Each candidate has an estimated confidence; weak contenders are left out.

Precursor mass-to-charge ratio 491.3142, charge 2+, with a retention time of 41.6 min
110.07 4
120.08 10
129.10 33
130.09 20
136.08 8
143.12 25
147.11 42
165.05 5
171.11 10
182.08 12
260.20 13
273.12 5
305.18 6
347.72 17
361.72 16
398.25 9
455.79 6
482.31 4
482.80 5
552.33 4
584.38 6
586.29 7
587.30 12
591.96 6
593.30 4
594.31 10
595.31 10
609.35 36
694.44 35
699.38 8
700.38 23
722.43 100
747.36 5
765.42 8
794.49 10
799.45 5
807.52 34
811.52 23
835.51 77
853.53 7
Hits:
  AVARPNLLK (near certain, 99%)
Elemental formula: C44H80N14O11; Intensity explained: 75%; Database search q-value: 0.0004; Residues the ladder does not order: A3-R4, P5-N6
Matched peaks: 129.10 -> y1-H2O+, 130.09 -> y1-NH3+, 143.12 -> a2+, 147.11 -> y1+, 171.11 -> b2+, 260.20 -> y2+, 305.18 -> b6++, 361.72 -> b7++, 398.25 -> b4+, 455.79 -> y8++, 482.31 -> p-H2O++, 482.80 -> p-NH3++, 584.38 -> y5+, 609.35 -> b6+, 694.44 -> a7+, 722.43 -> b7+, 794.49 -> y7-NH3+, 807.52 -> a8+, 811.52 -> y7+, 835.51 -> b8+

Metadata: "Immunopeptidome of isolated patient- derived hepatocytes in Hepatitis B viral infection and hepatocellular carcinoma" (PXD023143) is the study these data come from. Sample organism: Homo sapiens. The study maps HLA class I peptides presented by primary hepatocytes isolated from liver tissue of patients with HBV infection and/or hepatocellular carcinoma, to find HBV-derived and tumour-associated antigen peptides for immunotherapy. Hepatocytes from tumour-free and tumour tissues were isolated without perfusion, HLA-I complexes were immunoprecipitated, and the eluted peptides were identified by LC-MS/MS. Sample conditions: extract: HLA-I bound peptides (immunoprecipitation). The peptides were analyzed without enzymatic digestion. Peptides were fragmented with HCD and the spectra were recorded on Orbitrap Fusion Lumos.